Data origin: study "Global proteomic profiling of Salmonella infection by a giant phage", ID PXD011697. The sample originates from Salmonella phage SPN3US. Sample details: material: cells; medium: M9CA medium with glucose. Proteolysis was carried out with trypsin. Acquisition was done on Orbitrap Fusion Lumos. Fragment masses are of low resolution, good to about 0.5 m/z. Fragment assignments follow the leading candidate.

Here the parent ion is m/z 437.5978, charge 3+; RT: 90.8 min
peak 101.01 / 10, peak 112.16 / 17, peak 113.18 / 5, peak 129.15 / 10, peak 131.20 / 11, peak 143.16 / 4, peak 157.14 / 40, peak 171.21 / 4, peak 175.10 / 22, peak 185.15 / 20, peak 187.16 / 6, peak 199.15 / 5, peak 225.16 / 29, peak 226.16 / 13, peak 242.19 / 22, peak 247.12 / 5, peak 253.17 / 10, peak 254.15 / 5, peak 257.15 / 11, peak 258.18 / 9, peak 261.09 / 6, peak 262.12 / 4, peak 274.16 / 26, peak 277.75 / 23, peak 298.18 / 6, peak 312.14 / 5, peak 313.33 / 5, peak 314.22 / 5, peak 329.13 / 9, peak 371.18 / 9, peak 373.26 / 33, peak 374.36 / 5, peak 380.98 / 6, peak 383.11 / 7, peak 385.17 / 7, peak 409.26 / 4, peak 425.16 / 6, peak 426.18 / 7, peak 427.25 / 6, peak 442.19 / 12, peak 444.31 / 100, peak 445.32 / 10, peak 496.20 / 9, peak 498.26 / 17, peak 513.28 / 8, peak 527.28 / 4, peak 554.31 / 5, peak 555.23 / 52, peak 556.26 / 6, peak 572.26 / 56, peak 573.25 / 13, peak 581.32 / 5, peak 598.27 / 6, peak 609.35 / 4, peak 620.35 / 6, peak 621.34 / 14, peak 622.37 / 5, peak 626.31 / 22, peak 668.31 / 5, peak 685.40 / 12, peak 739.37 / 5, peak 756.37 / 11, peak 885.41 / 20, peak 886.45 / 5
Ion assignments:
y1 +R 175.10
y2 +V 274.16
y3 +V 373.26
y3(2+) 187.16
y4 +A 444.31
y5 +Q 572.26
y6 +L 685.40
y7 +A 756.37
y8 +E 885.41
y11(2+) +LLQ 620.35
b2 +AL 185.15
b3 +L 298.18
b5 +QE 555.23
b6 +A 626.31
b7 +L 739.37
y2-NH3 257.15
y5-H2O 554.31
y9-H2O(2+) 498.26
b4-NH3 409.26
a2 157.14
a5 527.28
y3+i 374.36
y4+i 445.32
b5+i 556.26
y5+i 573.25
y8+i 886.45
Peptide candidates:
#1 ALLQEALQAVVR: 0.99
Chemical formula: C58H103N17O17 | Monoisotopic mass: 1309.7718 Da | Cleavages seen: 11 of 11 | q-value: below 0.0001 | Stretches of unproven order: none